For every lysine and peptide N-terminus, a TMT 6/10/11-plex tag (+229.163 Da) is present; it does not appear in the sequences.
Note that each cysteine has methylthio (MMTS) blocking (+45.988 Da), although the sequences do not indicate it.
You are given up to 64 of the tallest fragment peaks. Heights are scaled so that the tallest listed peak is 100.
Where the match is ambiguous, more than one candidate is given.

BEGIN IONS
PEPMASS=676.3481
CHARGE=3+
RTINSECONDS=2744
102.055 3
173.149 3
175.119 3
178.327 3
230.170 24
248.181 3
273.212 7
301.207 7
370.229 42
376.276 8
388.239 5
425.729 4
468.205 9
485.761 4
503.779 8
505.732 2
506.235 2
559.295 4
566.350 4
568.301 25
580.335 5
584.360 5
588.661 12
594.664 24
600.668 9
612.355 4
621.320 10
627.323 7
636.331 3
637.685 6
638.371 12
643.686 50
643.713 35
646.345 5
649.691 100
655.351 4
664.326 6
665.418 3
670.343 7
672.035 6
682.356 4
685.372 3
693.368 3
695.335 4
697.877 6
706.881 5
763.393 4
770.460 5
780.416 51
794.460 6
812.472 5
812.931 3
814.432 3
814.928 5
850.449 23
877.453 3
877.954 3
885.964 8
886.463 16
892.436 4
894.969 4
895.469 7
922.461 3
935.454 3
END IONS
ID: AS[+79.9663]PVVEERPDKDF
Match probability: 99%
Molecular formula: C81[13C]8H142N19[15N]2O30P
Precursor mass error: +2.3 ppm
Backbone bonds with an ion: 8 of 12
Cleavage: one end was not made by the enzyme
Stretches of unproven order: P3-V4, P9-D10, K11-F13
Identified fragments: {"638.371": "y3", "850.449": "y5", "425.729": "y5²⁺", "503.779": "y6²⁺", "568.301": "y7²⁺", "682.356": "y9²⁺", "780.416": "y11²⁺", "301.207": "b1", "468.205": "b2", "664.326": "b4", "763.393": "b5", "892.436": "b6", "695.335": "b10²⁺", "559.295": "y7-H2O²⁺", "814.928": "y12-H3PO4²⁺", "370.229": "b2-H3PO4", "566.350": "b4-H3PO4", "665.418": "b5-H3PO4", "794.460": "b6-H3PO4", "646.345": "b10-H3PO4²⁺", "273.212": "a1", "636.331": "a4", "643.686": "parent-H3PO4³⁺", "670.343": "parent-H2O³⁺", "685.372": "PDKD internal", "102.055": "imm E", "230.170": "tag ion"}

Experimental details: The sample was taken from Mus musculus. Conditions of this sample: strain: C57BL/6J; material: quadriceps muscle; extract: TiO2 phosphopeptide enrichment (acetyl-lysine flow-through); sex: male; mixed groups: young, aged, aged + Corylin, pooled reference. Digestion protease: trypsin. Measured on Orbitrap Fusion Lumos.